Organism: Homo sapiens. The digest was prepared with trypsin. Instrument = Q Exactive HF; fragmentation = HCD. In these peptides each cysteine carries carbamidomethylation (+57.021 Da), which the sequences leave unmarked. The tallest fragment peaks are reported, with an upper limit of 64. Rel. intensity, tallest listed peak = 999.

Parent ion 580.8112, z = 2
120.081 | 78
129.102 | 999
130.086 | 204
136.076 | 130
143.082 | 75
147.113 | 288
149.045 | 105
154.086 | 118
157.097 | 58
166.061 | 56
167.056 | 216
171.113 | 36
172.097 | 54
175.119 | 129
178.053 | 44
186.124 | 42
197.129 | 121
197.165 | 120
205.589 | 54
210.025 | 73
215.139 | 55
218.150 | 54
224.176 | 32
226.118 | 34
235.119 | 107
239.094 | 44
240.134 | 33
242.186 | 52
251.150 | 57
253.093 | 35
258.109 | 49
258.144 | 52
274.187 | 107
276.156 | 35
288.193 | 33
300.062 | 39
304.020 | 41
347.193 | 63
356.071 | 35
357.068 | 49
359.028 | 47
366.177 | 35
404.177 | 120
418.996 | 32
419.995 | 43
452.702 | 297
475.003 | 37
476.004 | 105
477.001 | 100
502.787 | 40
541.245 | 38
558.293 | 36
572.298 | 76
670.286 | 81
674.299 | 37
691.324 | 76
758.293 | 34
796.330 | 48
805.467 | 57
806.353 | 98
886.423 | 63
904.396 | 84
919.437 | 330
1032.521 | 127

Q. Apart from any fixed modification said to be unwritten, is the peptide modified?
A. Negative.

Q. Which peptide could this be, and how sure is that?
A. KILDQSEAEK (prob. 99%)

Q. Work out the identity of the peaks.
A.
m/z 147.11: y1
m/z 276.16: y2
m/z 347.19: y3
m/z 691.32: y6
m/z 806.35: y7
m/z 919.44: y8
m/z 1032.52: y9
m/z 242.19: b2
m/z 129.10: y1-18
m/z 130.09: y1-17
m/z 258.14: y2-18
m/z 674.30: y6-17
m/z 224.18: b2-18
m/z 572.30: parent-17^2

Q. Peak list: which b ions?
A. b2.